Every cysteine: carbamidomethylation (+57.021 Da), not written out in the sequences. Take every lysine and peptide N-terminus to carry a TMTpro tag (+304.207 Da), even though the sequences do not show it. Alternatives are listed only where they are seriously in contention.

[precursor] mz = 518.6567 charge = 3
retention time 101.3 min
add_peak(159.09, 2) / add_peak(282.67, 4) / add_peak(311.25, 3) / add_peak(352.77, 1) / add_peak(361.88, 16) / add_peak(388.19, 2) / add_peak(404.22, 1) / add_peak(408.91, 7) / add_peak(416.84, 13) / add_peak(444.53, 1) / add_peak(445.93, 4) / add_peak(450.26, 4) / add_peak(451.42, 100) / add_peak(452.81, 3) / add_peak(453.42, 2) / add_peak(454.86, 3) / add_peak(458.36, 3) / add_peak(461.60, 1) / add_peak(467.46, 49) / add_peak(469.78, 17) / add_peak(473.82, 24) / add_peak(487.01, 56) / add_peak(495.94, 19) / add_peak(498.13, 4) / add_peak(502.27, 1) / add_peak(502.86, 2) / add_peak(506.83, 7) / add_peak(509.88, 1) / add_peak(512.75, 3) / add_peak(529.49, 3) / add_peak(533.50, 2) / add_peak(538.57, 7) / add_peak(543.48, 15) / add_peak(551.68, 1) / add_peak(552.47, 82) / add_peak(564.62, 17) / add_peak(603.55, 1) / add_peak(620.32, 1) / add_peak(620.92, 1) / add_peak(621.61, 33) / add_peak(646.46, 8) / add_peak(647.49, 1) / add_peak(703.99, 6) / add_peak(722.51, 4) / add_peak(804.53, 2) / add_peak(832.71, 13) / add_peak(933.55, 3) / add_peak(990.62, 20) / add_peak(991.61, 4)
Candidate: VELWTGIK
Certainty: 99%
Other contenders: none found
PTMs: only the fixed ones | Precursor error: +0.6 ppm | Cleavages seen: 5 of 7 | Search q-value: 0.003 | Protein match: Selenoprotein H (Selenoh, Q3UQA7) | Taxon: Mus musculus | Order not fixed by the main ion series: V1-L3
Fragment matches:
311.25: y3^2
361.88: y4^2
416.84: b4^2
445.93: y5-H2O^2
451.42: y1
454.86: y5^2
458.36: b5-H2O^2
467.46: b5^2
487.01: b6-H2O^2
495.94: b6^2
512.75: precursor-H2O^3
543.48: b7-H2O^2
552.47: b7^2
564.62: y2
621.61: y3
646.46: b3
647.49: b3 13C
722.51: y4
832.71: b4
933.55: b5
990.62: b6
991.61: b6 13C

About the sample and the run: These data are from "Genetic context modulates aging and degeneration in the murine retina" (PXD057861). Taxon: Mus musculus. The digesting enzyme was trypsin. Instrument: Orbitrap Eclipse; fragmentation: CID. The fragment scans are low resolution (about ±0.5 m/z).